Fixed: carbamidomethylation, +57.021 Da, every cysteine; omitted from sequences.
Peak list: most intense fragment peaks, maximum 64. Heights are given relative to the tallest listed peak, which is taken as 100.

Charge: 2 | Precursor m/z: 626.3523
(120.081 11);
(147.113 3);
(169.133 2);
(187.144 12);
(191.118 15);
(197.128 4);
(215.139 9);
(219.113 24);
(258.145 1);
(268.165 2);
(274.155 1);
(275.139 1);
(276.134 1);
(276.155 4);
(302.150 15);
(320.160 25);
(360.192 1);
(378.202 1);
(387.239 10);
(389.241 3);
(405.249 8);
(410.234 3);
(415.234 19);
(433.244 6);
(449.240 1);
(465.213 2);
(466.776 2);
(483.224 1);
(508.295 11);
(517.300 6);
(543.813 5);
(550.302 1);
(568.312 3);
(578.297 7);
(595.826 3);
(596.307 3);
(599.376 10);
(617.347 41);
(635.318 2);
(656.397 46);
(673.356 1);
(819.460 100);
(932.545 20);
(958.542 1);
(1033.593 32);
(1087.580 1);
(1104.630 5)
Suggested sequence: FATIYGPLLEK - confident
Modified residues: none | Calculated mass: 1250.6911 Da | Error: -0.8 ppm | Explained intensity: 95% | Precursor neutral mass: 1250.690 Da
Annotated peaks: 819.460: y7, 656.397: y6, 617.347: precursor-H2O++, 1033.593: y9, 320.160: b3, 219.113: b2, 932.545: y8, 415.234: b4-H2O, 191.118: a2, 302.150: b3-H2O, 187.144: TI-CO internal, 508.295: y9-H2O++, 120.081: imm F, 599.376: y5, 215.139: TI internal, 405.249: a4, 578.297: b5-H2O, 517.300: y9++, 433.244: b4, 543.813: y10-H2O++, 1104.630: y10, 197.128: TI-H2O internal, 276.155: y2, 568.312: a5, 410.234: y7++, 389.241: y3, 596.307: b5, 147.113: y1, 466.776: y8++, 635.318: b6-H2O, 268.165: GPL internal, 958.542: b9-H2O, 378.202: TIY internal, 258.145: y2-H2O, 449.240: ATIY internal, 360.192: TIY-H2O internal, 1087.580: b10-H2O

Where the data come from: Conditions of this sample: run type: standard. Fragmentation | HCD. The sample consists of synthetic peptides.